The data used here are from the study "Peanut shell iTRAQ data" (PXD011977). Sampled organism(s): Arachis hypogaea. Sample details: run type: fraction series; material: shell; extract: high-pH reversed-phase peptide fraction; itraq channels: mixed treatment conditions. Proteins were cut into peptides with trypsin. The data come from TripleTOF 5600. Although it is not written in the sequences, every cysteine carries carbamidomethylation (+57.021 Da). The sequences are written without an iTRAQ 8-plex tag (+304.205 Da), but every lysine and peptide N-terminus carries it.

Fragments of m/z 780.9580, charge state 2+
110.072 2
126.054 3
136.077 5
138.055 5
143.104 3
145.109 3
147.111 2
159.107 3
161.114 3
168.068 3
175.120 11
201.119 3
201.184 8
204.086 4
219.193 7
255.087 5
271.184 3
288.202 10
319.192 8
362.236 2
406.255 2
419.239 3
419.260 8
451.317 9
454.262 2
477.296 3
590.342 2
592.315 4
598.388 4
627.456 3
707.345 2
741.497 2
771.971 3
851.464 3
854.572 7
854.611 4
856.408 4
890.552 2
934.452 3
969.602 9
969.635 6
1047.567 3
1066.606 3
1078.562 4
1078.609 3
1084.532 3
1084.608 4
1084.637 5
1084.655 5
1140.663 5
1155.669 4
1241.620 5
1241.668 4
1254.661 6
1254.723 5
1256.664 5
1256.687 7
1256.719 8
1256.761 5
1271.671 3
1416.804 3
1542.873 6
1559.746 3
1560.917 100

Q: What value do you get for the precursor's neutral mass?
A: In daltons, 1559.901, from (m/z − 1.00728) × 2.

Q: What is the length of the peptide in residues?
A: Peptide length = 11 residues.

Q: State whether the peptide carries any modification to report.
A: Yes, this peptide carries deamidation on N3.

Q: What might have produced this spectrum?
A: TAN(deam)DLNLLILR, near certain, 99%

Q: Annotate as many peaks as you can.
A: 175.12 (y1), 288.20 (y2), 627.46 (y5), 741.50 (y6), 854.57 (y7), 969.60 (y8), 1084.64 (y9), 1155.67 (y10), 406.26 (b1), 477.30 (b2), 592.32 (b3), 707.35 (b4), 1047.57 (b7), 1066.61 (y9-H2O), 1256.72 (b9-NH3), 771.97 (precursor-H2O²⁺), 1560.92 (precursor)

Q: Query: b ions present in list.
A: b1, b2, b3, b4 and b7.

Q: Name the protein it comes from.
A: Arachin Ahy-2 (Q647H3), residues 385 to 395; the same sequence is also encoded elsewhere (other genes: 5).

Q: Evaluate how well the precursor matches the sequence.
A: The computed m/z is 780.9668; the error is therefore -11.2 ppm.